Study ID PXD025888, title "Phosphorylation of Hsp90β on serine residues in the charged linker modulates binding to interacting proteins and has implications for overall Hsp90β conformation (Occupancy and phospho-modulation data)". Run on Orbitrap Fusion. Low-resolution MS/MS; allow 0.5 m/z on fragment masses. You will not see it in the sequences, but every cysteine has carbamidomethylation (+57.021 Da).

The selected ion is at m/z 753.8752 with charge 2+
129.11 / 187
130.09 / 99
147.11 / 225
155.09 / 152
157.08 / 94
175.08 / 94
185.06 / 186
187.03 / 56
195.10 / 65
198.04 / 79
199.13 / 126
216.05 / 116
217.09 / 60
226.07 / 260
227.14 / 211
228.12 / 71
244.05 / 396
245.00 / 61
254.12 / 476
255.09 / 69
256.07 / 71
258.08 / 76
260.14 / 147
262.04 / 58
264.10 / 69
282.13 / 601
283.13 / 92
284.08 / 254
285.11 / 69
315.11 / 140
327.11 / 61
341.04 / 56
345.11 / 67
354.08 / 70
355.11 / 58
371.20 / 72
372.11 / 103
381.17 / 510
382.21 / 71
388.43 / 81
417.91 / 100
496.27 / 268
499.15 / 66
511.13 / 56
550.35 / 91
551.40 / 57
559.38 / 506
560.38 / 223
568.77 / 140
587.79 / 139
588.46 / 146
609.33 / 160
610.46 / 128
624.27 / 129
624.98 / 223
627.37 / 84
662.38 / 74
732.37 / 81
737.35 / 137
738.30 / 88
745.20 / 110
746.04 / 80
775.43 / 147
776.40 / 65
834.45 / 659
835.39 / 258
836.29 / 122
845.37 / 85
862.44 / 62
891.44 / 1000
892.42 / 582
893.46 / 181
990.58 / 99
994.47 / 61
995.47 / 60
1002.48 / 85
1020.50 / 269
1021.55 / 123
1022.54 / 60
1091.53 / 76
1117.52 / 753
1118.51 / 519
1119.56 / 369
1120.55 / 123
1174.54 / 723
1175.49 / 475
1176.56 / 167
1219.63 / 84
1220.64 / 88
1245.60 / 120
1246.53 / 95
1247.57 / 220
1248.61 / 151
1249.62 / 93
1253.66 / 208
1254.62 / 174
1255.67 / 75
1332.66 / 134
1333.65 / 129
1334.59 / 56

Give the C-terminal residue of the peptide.
Arginine, symbol R.

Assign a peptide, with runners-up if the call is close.
SSSAGPEGPQLDVPR(+10) 99%

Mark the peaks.
a2 at 147.11, b2-H2O at 157.08, b2 at 175.08, y1 at 185.06, b3-H2O at 244.05, b3 at 262.04, y2-H2O at 264.10, y2 at 282.13, b4-H2O at 315.11, b5-H2O at 372.11, y3 at 381.17, y3 iso1 at 382.21, y7(2+) at 417.91, y4 at 496.27, y10(2+) at 559.38, y11(2+) at 587.79, y5 at 609.33, y6 at 737.35, y7 at 834.45, y7 iso1 at 835.39, y8 at 891.44, y8 iso1 at 892.42, b11-NH3 at 994.47, y9-H2O at 1002.48, y9 at 1020.50, y9 iso1 at 1021.55, y10 at 1117.52, y10 iso1 at 1118.51, y11 at 1174.54, y11 iso1 at 1175.49, y12 at 1245.60, y12 iso1 at 1246.53, y13 at 1332.66, y13 iso1 at 1333.65

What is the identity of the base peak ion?
m/z 891.44 is due to y8, that is, the last 8 residues (GPQLDVPR), charge 1+.